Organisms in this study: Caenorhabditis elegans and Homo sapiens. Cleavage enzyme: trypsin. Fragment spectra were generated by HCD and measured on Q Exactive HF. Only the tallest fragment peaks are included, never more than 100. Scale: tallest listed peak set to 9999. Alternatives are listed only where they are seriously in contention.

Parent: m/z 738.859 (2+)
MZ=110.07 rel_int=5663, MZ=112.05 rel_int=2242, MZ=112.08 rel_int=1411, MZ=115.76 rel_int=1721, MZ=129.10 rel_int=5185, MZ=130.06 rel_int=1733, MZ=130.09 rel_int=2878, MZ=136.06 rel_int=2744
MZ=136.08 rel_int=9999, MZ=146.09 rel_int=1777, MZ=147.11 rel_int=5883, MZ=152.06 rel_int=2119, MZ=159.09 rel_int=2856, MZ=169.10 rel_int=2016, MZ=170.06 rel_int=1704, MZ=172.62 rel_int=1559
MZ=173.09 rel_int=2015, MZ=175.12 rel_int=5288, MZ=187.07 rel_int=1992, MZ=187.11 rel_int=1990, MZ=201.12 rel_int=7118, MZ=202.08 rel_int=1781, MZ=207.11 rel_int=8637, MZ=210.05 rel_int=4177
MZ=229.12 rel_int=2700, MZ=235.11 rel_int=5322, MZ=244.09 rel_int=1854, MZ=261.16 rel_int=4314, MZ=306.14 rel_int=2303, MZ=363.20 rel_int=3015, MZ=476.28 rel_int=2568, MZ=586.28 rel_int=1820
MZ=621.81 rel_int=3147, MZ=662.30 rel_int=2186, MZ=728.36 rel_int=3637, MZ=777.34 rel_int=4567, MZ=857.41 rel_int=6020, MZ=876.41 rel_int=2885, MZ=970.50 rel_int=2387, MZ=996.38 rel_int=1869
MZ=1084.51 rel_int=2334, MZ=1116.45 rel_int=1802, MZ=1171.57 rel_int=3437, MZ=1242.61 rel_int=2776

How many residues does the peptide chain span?
Residue count: 13.

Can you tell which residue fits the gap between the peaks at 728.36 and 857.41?
Measured gap 129.05 versus residue mass 129.04: a match to glutamate (E).

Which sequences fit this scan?
AYASNIEHDISTR
Chance of being right: 99%

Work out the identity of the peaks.
- imm. H, 110.07
- imm. Y, 136.08
- y1+, 175.12
- int IS, 201.12
- int SN, 202.08
- a2+, 207.11
- int DI, 229.12
- b2+, 235.11
- b3+, 306.14
- y3+, 363.20
- y4+, 476.28
- y10++, 586.28
- y11++, 621.81
- y6+, 728.36
- y7+, 857.41
- y8+, 970.50
- y10+, 1171.57
- y11+, 1242.61

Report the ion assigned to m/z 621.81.
The peak at m/z 621.81 belongs to y11++, i.e. the last 11 residues (ASNIEHDISTR), charge 2+.

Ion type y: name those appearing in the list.
y1, y3, y4, y6, y7, y8, y10 and y11.

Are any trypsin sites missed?
None present.

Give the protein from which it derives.
Probable sodium/potassium-transporting ATPase subunit beta-3 (nkb-3, Q9XUY5, Caenorhabditis elegans), residues 284 to 296.